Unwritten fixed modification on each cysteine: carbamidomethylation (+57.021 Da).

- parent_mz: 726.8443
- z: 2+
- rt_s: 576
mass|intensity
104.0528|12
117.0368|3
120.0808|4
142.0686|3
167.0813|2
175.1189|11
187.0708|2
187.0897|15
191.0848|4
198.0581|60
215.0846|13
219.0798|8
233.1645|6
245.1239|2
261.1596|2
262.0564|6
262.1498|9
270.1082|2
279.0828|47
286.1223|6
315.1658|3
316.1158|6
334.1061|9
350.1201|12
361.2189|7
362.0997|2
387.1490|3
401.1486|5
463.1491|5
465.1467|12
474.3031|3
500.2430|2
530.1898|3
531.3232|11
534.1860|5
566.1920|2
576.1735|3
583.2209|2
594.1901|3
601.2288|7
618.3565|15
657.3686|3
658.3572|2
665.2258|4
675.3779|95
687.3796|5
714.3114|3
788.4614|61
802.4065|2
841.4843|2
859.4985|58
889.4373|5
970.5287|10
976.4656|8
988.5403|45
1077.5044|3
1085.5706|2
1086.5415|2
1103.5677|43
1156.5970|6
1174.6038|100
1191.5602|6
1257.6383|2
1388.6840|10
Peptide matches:
1. MM[+15.9949]ADEALGSGLVSR, strong
2. M[+15.9949]MADEALGSGLVSR, very weak
Elemental formula: C58H101N17O22S2
Calculated mass: 1451.6749 Da
Stretches of unproven order: M1-M2
Fragment assignments, assuming the first: [(104.0528, "immonium M"), (175.1189, "y1"), (187.0708, "AD internal"), (191.0848, "M[+15.9949]A-CO internal"), (215.0846, "b2-CH4SO"), (219.0798, "M[+15.9949]A internal"), (245.1239, "y2-NH3"), (262.1498, "y2"), (279.0828, "b2"), (286.1223, "b3-CH4SO"), (315.1658, "LGSG internal"), (316.1158, "ADE internal"), (334.1061, "M[+15.9949]AD internal"), (350.1201, "b3"), (361.2189, "y3"), (387.1490, "ADEA internal"), (401.1486, "b4-CH4SO"), (463.1491, "M[+15.9949]ADE internal"), (465.1467, "b4"), (474.3031, "y4"), (530.1898, "b5-CH4SO"), (531.3232, "y5"), (566.1920, "a5"), (576.1735, "b5-H2O"), (594.1901, "b5"), (601.2288, "b6-CH4SO"), (618.3565, "y6"), (657.3686, "y7-H2O"), (658.3572, "y7-NH3"), (665.2258, "b6"), (675.3779, "y7"), (714.3114, "b7-CH4SO"), (788.4614, "y8"), (841.4843, "y9-H2O"), (859.4985, "y9"), (970.5287, "y10-H2O"), (988.5403, "y10"), (1086.5415, "y11-NH3"), (1103.5677, "y11"), (1156.5970, "y12-H2O"), (1174.6038, "y12"), (1257.6383, "y13-CH4SO")]

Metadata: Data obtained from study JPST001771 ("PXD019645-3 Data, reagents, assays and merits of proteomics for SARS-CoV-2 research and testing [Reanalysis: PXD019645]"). The sample: material: cells. Cleavage enzyme: trypsin. The mass spectrometer was Orbitrap Fusion Lumos.